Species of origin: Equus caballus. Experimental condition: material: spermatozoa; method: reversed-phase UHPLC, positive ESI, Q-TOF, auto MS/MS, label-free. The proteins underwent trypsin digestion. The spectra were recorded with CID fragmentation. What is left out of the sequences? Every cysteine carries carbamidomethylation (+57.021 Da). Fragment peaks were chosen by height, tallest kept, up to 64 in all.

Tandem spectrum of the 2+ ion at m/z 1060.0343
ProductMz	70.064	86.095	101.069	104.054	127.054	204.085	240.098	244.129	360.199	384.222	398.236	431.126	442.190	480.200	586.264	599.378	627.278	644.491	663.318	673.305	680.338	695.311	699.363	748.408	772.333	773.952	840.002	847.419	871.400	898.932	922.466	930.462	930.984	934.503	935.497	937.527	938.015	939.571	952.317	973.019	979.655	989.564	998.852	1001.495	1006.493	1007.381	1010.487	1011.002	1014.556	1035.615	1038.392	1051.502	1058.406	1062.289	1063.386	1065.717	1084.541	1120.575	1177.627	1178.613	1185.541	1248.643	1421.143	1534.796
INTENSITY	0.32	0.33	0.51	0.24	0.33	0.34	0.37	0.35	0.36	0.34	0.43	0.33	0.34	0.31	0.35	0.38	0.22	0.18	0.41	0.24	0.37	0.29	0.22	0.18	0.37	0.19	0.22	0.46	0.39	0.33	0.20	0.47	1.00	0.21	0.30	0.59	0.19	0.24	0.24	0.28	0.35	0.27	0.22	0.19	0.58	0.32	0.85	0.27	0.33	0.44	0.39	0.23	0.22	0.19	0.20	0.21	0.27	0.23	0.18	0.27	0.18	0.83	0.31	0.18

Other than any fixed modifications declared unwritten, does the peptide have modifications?
None to report.

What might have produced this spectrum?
{"VPQTCWVAGWGFLKENAR": "confident, 99%"}

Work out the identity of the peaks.
70.064 (Imm-P); 86.095 (Imm-L/I); 101.069 (Imm-Q); 360.199 (y3); 586.264 (b5); 772.333 (b6); 847.419 (y14(2+)); 871.400 (b7); 934.503 (y8); 1001.495 (y17-18(2+)); 1010.487 (y17(2+)); 1051.502 (parent-17(2+)); 1120.575 (y9); 1177.627 (y10); 1185.541 (b10); 1248.643 (y11)

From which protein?
Acrosin (ACR, F6ZRT9), residues 174 to 191.